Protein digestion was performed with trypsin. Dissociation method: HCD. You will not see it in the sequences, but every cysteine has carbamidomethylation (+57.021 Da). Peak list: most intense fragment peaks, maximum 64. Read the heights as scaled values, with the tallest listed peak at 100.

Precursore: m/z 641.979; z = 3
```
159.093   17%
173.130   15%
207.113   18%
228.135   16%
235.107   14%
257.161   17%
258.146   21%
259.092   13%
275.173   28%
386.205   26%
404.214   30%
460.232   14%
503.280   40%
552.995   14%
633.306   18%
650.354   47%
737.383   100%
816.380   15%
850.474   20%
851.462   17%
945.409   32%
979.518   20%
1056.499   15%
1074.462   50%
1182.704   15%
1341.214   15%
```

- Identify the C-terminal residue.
  Lysine, symbol K.

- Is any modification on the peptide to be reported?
  No, there is none to report.

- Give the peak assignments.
  275.173 → y2+
404.214 → y3+
503.280 → y4+
650.354 → y5+
737.383 → y6+
850.474 → y7+
979.518 → y8+
816.380 → b7+
945.409 → b8+
1074.462 → b9+
257.161 → y2-H2O+
258.146 → y2-NH3+
386.205 → y3-H2O+
207.113 → SF-CO internal
235.107 → SF internal
259.092 → EE internal

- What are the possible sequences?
  LKSDENEEELSFVEQK
Conf.: 99%

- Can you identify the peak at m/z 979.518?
  m/z 979.518 corresponds to y8+, i.e. the last 8 residues (ELSFVEQK), charge 1+.

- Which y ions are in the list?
  y2, y3, y4, y5, y6, y7 and y8.

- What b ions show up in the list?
  b7, b8 and b9.

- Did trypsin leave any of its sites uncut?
  1: after K2.